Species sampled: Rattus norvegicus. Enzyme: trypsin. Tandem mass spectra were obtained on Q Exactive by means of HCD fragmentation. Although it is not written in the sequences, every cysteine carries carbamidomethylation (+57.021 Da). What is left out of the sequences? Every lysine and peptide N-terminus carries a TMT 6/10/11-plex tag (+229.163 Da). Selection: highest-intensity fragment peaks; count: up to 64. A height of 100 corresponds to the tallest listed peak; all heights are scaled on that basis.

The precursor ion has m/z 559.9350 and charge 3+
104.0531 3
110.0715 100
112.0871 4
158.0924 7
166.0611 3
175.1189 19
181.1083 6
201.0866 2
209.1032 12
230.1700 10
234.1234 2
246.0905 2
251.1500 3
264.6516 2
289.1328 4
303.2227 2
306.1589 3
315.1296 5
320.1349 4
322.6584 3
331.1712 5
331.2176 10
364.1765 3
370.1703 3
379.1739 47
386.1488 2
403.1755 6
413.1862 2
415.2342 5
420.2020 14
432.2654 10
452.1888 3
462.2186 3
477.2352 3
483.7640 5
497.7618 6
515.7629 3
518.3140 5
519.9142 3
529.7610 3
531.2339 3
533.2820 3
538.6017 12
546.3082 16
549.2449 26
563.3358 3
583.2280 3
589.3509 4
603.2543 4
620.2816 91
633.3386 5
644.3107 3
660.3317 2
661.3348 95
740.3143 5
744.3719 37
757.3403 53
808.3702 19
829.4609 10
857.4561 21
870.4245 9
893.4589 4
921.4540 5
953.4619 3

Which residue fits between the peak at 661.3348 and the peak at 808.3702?
Observed difference: 147.0354. Matching residue: methionine (M) with oxidation. Residue mass: 147.0354.

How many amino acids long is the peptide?
12 amino acid residues.

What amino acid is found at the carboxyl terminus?
It is arginine (R).

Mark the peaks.
175.1189 is y1, 306.1589 is y2, 420.2020 is y3, 549.2449 is y4, 620.2816 is y5, 757.3403 is y6, 379.1739 is y6(2+), 870.4245 is y7, 331.2176 is b1, 432.2654 is b2, 546.3082 is b3, 661.3348 is b4, 808.3702 is b5, 921.4540 is b6, 529.7610 is b7(2+), 158.0924 is y1-17, 289.1328 is y2-17, 403.1755 is y3-17, 531.2339 is y4-18, 603.2543 is y5-17, 740.3143 is y6-17, 370.1703 is y6-18(2+), 953.4619 is y8-64, 644.3107 is b4-17, 744.3719 is b5-64, 857.4561 is b6-64, 303.2227 is a1, 518.3140 is a3, 633.3386 is a4, 893.4589 is a6, 538.6017 is parent-64(3+), 181.1083 is int(HA-28), 201.0866 is int(AE), 209.1032 is int(HA), 246.0905 is int(NM), 251.1500 is int(IH), 315.1296 is int(AEN), 452.1888 is int(HAEN), 104.0531 is imm. M, 110.0715 is imm. H, 112.0871 is imm. R-17, 230.1700 is cleaved tag

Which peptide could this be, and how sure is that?
1. TTNDM(+15.99)IHAENMR	99%